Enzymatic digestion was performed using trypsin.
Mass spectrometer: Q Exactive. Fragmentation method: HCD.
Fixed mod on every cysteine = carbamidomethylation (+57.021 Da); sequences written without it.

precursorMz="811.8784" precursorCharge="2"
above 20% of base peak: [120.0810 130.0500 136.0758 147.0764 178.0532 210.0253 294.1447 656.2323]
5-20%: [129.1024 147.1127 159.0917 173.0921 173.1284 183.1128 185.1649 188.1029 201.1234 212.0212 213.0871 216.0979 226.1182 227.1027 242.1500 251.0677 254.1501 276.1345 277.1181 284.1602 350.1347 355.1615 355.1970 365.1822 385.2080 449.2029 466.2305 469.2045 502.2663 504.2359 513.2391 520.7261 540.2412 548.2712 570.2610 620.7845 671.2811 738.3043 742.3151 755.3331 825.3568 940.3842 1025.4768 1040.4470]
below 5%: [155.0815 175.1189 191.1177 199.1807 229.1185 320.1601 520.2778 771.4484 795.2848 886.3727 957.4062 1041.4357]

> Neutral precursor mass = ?
Neutral mass: 1621.742 Da; formula: (m/z − 1.00728) × 2.

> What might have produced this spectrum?
  NTPEQNAMATVTAFQ [99%]

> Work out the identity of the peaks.
120.0810 [imm F] | 130.0500 [y1-NH3] | 147.0764 [y1] | 155.0815 [internal-AT-H2O] | 173.0921 [internal-AT] | 173.1284 [internal-TV-CO] | 183.1128 [internal-TV-H2O] | 188.1029 [a2] | 201.1234 [internal-TV] | 216.0979 [b2] | 227.1027 [internal-PE] | 276.1345 [y2-H2O] | 277.1181 [y2-NH3] | 294.1447 [y2] | 320.1601 [internal-TAF] | 355.1615 [internal-PEQ] | 365.1822 [y3] | 449.2029 [y4-NH3] | 466.2305 [y4] | 469.2045 [internal-PEQN] | 540.2412 [internal-PEQNA] | 548.2712 [y5-NH3] | 671.2811 [internal-PEQNAM] | 738.3043 [b7-NH3] | 755.3331 [b7] | 886.3727 [b8] | 940.3842 [b9-NH3] | 957.4062 [b9] | 1040.4470 [b10-H2O] | 1041.4357 [b10-NH3]

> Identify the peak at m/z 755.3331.
The ion observed at m/z 755.3331 is b7. It represents the first 7 residues (NTPEQNA), charge 1+.

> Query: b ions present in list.
b2, b7, b8 and b9.

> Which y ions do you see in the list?
y1, y2, y3 and y4.